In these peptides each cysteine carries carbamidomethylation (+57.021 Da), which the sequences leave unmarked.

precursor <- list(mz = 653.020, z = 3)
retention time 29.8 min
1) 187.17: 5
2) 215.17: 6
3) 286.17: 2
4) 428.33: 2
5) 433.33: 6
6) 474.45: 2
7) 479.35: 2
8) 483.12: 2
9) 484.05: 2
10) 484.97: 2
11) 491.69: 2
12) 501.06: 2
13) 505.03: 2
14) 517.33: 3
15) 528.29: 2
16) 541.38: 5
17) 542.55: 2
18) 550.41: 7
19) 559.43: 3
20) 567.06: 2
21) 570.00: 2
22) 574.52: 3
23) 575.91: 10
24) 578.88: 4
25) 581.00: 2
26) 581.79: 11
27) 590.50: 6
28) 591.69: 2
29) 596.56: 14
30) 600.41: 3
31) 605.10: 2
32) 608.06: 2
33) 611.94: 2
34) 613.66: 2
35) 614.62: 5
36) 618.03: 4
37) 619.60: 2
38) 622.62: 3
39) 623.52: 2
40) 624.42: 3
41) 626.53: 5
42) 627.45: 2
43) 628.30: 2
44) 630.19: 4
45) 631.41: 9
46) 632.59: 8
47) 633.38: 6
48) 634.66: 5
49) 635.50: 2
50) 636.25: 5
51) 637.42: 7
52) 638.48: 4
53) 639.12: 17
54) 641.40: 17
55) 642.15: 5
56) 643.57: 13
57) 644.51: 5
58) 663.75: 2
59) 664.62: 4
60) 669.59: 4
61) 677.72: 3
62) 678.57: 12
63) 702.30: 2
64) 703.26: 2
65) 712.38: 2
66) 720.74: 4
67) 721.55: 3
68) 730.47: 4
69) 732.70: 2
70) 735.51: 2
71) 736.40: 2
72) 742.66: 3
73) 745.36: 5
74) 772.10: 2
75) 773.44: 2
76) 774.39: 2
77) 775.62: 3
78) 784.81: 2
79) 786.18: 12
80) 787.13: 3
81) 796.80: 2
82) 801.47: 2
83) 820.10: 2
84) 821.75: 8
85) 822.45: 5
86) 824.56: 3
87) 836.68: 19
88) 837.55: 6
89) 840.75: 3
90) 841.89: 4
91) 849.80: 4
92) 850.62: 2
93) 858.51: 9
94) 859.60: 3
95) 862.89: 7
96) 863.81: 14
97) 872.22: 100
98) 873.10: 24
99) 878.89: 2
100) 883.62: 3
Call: TLATSRPLCVGAVNGALEK - 99%
Formula: C83H145N25O27S | Calculated mass: 1956.0462 Da | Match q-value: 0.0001 | Protein match: Pentacotripeptide-repeat region of PRORP domain-containing protein (Tb11.02.5120, Q384U4) | Organism: Trypanosoma brucei | Precursor neutral mass: 1956.038 Da | Order taken from the database: T1-L2, S5-V10, G15-K19
Fragment annotation:
215.17: b2
286.17: b3
517.33: y5
581.79: y17(3+)
631.41: y6
730.47: y7
786.18: y15(2+)
801.47: y8
836.68: y16(2+)
858.51: y9
859.60: y9 isotope
872.22: y17(2+)

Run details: In terms of species, the sample is from Trypanosoma brucei brucei TREU927. The sample: strain: TREU927; material: affinity-purified mitoribosomal small subunit assembly intermediate. The peptides come from proteins digested with trypsin. Analysis was carried out on LTQ Orbitrap Elite. Fragment tolerance: 0.5 m/z.